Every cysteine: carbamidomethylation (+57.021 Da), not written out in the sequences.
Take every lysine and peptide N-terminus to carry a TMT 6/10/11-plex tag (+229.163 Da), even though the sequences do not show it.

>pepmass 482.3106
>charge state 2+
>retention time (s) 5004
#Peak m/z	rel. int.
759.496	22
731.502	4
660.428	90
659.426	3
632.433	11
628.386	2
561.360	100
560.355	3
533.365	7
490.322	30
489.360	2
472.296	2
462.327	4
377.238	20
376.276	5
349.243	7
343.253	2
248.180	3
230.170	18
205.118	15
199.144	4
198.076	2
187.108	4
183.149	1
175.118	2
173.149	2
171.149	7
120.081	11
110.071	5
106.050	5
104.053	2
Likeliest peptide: FLAVVVS - 90%
Precursor error: +6.5 ppm | Matched intensity: 91% | Bonds covered: 6 of 6 | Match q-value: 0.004 | Precursor neutral mass: 962.607 Da | Termini: one end was not made by the enzyme | Order taken from the database: none
Ions assigned: y1 (106.05), imm(F) (120.08), int. VV-CO (171.15), y2-H2O (187.11), int. VV (199.14), y2 (205.12), intact tag (230.17), a1 (349.24), b1 (377.24), a2 (462.33), b2 (490.32), a3 (533.37), b3 (561.36), a4 (632.43), b4 (660.43), a5 (731.50), b5 (759.50)

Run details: Sample origin: Oreochromis niloticus niloticus. Recorded for this sample: fraction: 10. Digestion was done with trypsin. Spectra were recorded on Q Exactive using HCD fragmentation.